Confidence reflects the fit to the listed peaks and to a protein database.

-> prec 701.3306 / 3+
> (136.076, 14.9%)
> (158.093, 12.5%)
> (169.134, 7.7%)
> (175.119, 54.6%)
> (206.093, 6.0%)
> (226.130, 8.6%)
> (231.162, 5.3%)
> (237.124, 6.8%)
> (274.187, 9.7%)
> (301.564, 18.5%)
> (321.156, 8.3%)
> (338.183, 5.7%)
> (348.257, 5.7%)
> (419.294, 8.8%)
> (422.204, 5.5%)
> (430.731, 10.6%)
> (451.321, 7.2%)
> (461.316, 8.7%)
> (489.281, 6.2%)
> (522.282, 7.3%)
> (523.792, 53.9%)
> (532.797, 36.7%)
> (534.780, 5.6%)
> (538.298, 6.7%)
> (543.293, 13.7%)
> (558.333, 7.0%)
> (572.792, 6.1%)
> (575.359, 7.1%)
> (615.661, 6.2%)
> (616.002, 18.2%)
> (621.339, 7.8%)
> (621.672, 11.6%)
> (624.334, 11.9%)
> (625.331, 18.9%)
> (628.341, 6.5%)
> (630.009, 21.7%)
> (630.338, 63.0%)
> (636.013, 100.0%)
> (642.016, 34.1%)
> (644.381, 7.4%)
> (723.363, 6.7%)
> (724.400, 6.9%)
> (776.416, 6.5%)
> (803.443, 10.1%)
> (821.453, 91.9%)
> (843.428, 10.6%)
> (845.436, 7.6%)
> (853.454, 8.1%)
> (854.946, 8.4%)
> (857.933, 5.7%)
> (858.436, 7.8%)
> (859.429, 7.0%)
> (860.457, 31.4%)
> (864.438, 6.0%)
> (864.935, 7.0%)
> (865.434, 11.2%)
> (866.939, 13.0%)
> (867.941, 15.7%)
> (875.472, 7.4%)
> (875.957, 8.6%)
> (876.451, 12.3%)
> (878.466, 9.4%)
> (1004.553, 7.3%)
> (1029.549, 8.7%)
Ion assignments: 175.119 y1; 338.183 y2; 538.298 y4; 625.331 y5; 724.400 y6; 821.453 y7; 489.281 y8^2; 461.316 b1; 231.162 b1^2; 575.359 b2; 422.204 b4^2; 158.093 y1-NH3; 321.156 y2-NH3; 803.443 y7-H2O; 523.792 y9-H3PO4^2; 558.333 b2-NH3; 644.381 b3-H3PO4; 860.457 b5-H3PO4; 430.731 b5-H3PO4^2; 136.076 immonium Y
Ranked matches:
  [TMTpro]-RNS[Phospho]TDS[Phospho]RPVSVTYR, 65%
  [TMTpro]-RNST[Phospho]DS[Phospho]RPVSVTYR, 30%
Protein: WD repeat-containing protein 20 (Wdr20, Q3UWE6)
Residues: 355-368
Taxon: Mus musculus

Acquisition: The sample analysed here came from Mus musculus. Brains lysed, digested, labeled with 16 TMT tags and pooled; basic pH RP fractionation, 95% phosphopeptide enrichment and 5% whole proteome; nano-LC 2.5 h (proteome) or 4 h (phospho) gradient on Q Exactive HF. Experimental condition: material: brain. Cleaved with trypsin. Measured on Q Exactive HF (HCD).